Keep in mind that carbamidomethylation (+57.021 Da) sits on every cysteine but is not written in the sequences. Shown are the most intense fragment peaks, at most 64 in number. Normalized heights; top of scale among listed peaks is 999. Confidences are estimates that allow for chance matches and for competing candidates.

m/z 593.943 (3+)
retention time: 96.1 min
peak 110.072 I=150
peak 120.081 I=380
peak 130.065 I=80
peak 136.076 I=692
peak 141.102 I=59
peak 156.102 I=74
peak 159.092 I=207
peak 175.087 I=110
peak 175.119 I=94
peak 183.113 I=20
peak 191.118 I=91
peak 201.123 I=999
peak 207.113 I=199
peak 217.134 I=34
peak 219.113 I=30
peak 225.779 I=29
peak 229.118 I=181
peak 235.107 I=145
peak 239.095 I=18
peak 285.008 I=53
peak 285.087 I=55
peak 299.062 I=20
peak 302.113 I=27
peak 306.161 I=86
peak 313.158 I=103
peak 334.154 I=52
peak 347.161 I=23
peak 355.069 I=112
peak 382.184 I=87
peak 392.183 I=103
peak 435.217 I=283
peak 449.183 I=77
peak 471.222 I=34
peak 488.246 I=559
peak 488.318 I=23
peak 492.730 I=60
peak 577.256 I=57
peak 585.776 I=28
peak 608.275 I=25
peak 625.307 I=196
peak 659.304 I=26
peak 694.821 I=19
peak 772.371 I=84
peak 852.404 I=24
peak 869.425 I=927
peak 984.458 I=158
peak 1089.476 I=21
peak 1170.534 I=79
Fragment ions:
175.119,y(1) +R
488.246,y(4) +PSE
625.307,y(5) +H
313.158,y(5)^2
772.371,y(6) +F
869.425,y(7) +P
435.217,y(7)^2
984.458,y(8) +D
492.730,y(8)^2
1170.534,y(9) +W
585.776,y(9)^2
659.304,y(10)^2 +F
694.821,y(11)^2 +A
229.118,b(2) +DI
392.183,b(3) +Y
471.222,y(4)-NH3
608.275,y(5)-NH3
852.404,y(7)-NH3
577.256,y(9)-NH3^2
201.123,a(2)
191.118,internal-AF-CO
207.113,internal-YA-CO
219.113,internal-AF
235.107,internal-YA
302.113,internal-WD
306.161,internal-FW-CO
334.154,internal-FW
449.183,internal-FWD
110.072,imm. H
120.081,imm. F
136.076,imm. Y
159.092,imm. W
Proposed sequence: DIYAFWDPFHPSER
Conf.: 85%
Other candidates: DLYAFWDPFHPSER, probability 15%
Mass alone cannot separate the I and L versions.
Modified residues: none; Calculated mass: 1778.8053 Da; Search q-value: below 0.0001; Observed mass: 1778.807 Da

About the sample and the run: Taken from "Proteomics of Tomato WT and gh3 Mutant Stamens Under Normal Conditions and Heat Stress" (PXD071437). Origin (species): Solanum lycopersicum. Sample details: strain: Micro-Tom; material: stamens from 10 mm floral buds. Digested with trypsin. What were the spectra measured on? Q Exactive.